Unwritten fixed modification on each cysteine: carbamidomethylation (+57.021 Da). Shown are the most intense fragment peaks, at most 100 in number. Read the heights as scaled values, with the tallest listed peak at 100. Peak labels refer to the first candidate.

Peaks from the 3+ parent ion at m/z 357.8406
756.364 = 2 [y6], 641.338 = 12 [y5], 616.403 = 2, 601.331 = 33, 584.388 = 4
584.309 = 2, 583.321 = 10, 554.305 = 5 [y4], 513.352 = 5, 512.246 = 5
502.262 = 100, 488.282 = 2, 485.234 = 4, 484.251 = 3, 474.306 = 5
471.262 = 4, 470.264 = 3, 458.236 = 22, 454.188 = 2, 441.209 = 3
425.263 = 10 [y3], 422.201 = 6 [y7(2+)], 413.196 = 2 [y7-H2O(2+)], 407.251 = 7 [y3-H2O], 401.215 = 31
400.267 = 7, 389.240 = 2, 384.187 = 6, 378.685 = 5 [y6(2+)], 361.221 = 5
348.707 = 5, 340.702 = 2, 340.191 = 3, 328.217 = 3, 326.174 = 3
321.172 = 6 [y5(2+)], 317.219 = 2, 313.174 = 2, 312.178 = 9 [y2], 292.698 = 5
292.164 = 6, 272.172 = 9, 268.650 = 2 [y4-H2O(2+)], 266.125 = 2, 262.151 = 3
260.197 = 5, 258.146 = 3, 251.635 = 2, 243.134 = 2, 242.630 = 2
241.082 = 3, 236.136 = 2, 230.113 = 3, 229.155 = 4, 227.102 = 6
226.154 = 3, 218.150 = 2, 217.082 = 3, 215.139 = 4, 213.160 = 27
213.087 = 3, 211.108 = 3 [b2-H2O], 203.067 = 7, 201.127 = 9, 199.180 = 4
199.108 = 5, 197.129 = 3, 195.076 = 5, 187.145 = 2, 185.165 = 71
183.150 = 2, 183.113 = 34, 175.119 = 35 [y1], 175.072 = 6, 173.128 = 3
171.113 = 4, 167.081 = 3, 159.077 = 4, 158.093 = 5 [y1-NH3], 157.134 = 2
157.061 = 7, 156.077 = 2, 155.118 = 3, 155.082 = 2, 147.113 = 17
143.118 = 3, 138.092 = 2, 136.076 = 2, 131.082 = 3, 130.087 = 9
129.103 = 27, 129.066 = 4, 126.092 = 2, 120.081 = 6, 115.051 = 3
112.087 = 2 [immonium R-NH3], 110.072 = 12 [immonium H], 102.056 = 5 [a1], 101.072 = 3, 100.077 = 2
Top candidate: EVSDSEIHR
Confidence in the match: 0.99
Not ruled out: none found
Matched intensity: 17%; Cleavages seen: 7 of 8; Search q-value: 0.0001; Measured neutral mass: 1070.500 Da; Order taken from the database: E1-V2

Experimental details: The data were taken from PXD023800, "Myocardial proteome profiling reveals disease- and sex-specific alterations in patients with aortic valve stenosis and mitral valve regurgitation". The sample originates from Homo sapiens. Sample conditions: run type: pooled QC; method: Q Exactive HF-X, label-free data-dependent acquisition, unfractionated. Digested with trypsin. Fragmentation | HCD.